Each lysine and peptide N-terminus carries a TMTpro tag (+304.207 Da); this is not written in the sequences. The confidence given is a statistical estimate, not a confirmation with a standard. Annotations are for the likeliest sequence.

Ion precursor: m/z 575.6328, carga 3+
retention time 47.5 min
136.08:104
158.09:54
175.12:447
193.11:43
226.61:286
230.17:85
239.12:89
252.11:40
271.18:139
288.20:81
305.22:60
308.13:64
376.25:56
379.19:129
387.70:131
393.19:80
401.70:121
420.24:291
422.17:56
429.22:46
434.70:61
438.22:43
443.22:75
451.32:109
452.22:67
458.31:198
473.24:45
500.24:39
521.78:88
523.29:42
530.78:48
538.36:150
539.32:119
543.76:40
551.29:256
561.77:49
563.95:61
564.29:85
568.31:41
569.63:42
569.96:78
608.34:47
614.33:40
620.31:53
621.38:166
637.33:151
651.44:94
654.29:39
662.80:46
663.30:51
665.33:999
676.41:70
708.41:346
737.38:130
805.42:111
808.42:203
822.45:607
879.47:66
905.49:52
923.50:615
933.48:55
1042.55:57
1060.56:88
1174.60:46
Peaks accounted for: 665.33 -> b3, 923.50 -> y8, 822.45 -> y7, 175.12 -> y1, 708.41 -> y6, 420.24 -> b1, 551.29 -> b2, 458.31 -> y4, 621.38 -> y5, 637.33 -> a3, 271.18 -> y2-NH3, 401.70 -> b4(2+), 805.42 -> y7-NH3, 136.08 -> Y immonium, 239.12 -> internal HT, 521.78 -> y9-H2O(2+), 1060.56 -> y9, 288.20 -> y2, 393.19 -> b4-NH3(2+), 569.96 -> parent-NH3(3+), 443.22 -> b5-H2O(2+), 452.22 -> b5(2+), 308.13 -> internal SYG, 305.22 -> whole tag, 1042.55 -> y9-H2O, 422.17 -> internal NSYG, 158.09 -> y1-NH3, 905.49 -> y8-H2O, 663.30 -> b9(2+) M+1, 530.78 -> y9(2+), 1174.60 -> y10, 662.80 -> b9(2+), 569.63 -> parent-H2O(3+), 523.29 -> a2, 543.76 -> b7-H2O(2+), 252.11 -> internal NH, 654.29 -> b9-NH3(2+), 500.24 -> b6-H2O(2+)
Interpretation: DMNHTNSYGIIR
Reliability: 99%
Molecular formula: C67[13C]7H118N20[15N]2O23S
Calculated monoisotopic mass: 1723.8636 Da
Intensity explained: 72%
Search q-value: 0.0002
From protein: Pre-mRNA-processing-splicing factor 8 (Prpf8, Q99PV0)
Residues: 1021-1032
Observed mass: 1723.877 Da
Stretches of unproven order: none

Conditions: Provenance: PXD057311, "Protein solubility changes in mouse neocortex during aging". The sample was prepared from Mus musculus. Recorded for this sample: run type: fraction series; material: neocortex; fraction: basic pH fraction 64. For digestion, trypsin was used. Instrument = Orbitrap Exploris 480; fragmentation = HCD.